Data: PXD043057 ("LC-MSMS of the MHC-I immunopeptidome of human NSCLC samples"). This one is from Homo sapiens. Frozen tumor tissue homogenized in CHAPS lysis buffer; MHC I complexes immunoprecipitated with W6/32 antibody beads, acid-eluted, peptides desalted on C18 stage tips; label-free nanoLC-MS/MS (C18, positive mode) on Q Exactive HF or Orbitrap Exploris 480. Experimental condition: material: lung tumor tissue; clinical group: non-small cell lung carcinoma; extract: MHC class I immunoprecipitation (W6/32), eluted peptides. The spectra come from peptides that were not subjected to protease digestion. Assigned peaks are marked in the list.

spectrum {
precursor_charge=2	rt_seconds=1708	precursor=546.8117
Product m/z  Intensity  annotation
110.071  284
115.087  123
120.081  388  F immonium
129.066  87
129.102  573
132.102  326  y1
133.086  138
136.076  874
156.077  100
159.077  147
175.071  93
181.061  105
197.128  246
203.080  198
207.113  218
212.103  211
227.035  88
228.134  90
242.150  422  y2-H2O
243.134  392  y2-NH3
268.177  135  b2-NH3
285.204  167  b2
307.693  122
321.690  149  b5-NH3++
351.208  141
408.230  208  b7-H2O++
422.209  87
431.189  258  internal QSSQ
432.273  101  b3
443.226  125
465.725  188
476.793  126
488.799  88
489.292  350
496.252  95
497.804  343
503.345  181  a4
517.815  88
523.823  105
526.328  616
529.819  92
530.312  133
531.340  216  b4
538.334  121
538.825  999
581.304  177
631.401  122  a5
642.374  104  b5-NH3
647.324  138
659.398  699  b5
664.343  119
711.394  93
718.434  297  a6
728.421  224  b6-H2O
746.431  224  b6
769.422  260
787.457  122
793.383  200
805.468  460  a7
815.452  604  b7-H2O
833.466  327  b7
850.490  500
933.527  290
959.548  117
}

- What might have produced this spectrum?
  {"KRFVQSSQL": "99%"}